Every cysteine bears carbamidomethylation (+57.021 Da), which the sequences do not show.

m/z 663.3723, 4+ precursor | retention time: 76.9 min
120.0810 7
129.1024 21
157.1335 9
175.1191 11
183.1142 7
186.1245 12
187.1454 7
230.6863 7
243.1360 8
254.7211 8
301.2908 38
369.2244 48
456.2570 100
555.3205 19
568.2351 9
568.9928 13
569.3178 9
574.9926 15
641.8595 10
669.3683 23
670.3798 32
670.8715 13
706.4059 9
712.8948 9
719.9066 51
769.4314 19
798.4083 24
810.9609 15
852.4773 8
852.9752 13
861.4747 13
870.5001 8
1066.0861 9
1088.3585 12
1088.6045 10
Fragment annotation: 456.2570 (y4) | 719.9066 (b14(2+)) | 369.2244 (y3) | 670.3798 (b13(2+)) | 798.4083 (y7) | 669.3683 (y6) | 769.4314 (b15(2+)) | 555.3205 (y5) | 810.9609 (b16-H2O(2+)) | 861.4747 (b17-H2O(2+)) | 175.1191 (y1) | 641.8595 (b12(2+)) | 569.3178 (b11-NH3(2+)) | 157.1335 (a2) | 870.5001 (b17(2+)) | 243.1360 (int. LE)
Top candidate: ALKDTLTSRPAQGVVTTLENVSPPR, 90%
Modifications: none | Chemical formula: C114H196N34O38 | Precursor mass error: +5.7 ppm | Share of listed intensity explained: 64% | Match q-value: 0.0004 | Source protein: Fibronectin (FN1, P02751) | Position in protein: 1885-1909 | Organism: Homo sapiens | Measured neutral mass: 2649.460 Da | Specificity: one end was not made by the enzyme

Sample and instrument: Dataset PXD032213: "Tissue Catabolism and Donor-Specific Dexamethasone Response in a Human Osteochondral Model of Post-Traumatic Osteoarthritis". This sample is of Homo sapiens origin. An ex vivo human osteochondral explant model of post-traumatic osteoarthritis was used to study how injury plus inflammatory cytokines, with or without dexamethasone, affect cartilage and bone catabolism, and to find biomarkers of disease and drug response. Explants from several donors were left untreated, given dexamethasone, injured and exposed to TNF-alpha/IL-6/sIL-6R, or injured plus cytokines plus dexamethasone for 21 days. Pooled culture medium and cartilage tissue were analysed by label-free proteomics. The digest was prepared with trypsin. Fragmentation was carried out by HCD, with Q Exactive HF-X as the instrument.